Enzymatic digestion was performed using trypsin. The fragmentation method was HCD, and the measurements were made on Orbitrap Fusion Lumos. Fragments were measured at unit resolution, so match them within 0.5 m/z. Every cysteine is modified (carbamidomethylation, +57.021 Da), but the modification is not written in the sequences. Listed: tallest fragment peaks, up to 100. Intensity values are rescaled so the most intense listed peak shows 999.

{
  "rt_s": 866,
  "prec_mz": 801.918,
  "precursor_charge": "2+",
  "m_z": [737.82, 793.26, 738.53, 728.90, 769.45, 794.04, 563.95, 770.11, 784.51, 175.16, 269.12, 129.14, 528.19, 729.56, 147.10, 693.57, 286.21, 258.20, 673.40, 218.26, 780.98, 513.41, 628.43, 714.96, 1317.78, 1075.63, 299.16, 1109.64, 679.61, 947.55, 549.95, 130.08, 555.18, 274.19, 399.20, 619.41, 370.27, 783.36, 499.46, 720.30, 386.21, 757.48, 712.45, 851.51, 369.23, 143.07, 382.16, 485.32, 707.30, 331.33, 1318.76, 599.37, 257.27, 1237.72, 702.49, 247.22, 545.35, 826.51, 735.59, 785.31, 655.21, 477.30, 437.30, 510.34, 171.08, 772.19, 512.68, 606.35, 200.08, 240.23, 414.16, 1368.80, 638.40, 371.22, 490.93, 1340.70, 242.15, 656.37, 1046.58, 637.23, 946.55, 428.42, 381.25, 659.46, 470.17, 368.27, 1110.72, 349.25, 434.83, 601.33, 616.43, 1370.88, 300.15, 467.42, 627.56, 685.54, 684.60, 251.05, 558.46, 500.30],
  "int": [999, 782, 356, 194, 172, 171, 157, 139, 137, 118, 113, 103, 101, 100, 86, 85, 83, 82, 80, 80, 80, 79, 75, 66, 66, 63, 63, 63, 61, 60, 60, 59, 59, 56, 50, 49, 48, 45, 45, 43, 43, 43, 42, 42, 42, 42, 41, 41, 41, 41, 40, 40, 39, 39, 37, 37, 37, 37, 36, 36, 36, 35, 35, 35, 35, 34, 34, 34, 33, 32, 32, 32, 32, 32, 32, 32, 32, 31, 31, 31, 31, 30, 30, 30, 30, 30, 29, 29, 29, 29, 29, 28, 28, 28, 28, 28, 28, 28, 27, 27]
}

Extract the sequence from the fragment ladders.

With m/z 801.918 and charge 2+, the precursor has a neutral mass of 1601.821 Da.

y ions in order from the C-terminus, measured from water plus a proton (19.018):
y1 147.10: +128.08 = K/Q
y2 218.26: +71.16 = A
y3 349.25: +130.99 = M
y4 477.30: +128.05 = K/Q
y5 606.35: +129.05 = E
y ion 1075.63: +469.28 = a gap (residues unknown)
y ion 1317.78: +242.15 = a gap (could be E + L/I, or K/Q + N, in either order)
MH+ - last y ion: 285.05 = a gap (could be E + R, or V + W, in either order)

b ladder as read from the N-terminus, with a proton (1.007) as the base:
b2 286.21: +285.20 = a gap (could be E + R, or V + W, in either order)
b3 399.20: +112.99 = L/I
b4 528.19: +128.99 = E
b5 599.37: +71.18 = A
b6 712.45: +113.08 = L/I

Given the precursor mass, the b ion at 712.45 and the y ion at 606.35 break bonds that are 285.04 apart: a gap (could be E + R, or V + W, in either order)

So far the sequence reads [gap 285.20]LEAL[gap 285.04]E(K/Q)MA(K/Q), with masses in place of the unread parts. Mass does not tell L from I, so L stands for either.

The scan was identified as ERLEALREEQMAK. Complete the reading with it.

ER weighs 285.144, for the gap of 285.20.
RE weighs 285.144, for the gap of 285.04.
The peptide's calculated mass is 1601.820 Da.

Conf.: 99%
Marked peaks: 129.14: y1-H2O, 147.10: y1, 218.26: y2, 258.20: a2, 269.12: b2-NH3, 286.21: b2, 349.25: y3, 381.25: b3-H2O, 382.16: b3-NH3, 399.20: b3, 477.30: y4, 510.34: b4-H2O, 528.19: b4, 563.95: b9^2, 599.37: b5, 606.35: y5, 693.57: b11^2, 712.45: b6, 737.82: y12^2, 793.26: p-H2O^2, 851.51: b7-NH3, 1075.63: y9, 1109.64: b9-NH3, 1110.72: b9-NH3 13C, 1237.72: b10-NH3, 1317.78: y11, 1318.76: y11 13C, 1368.80: b11-NH3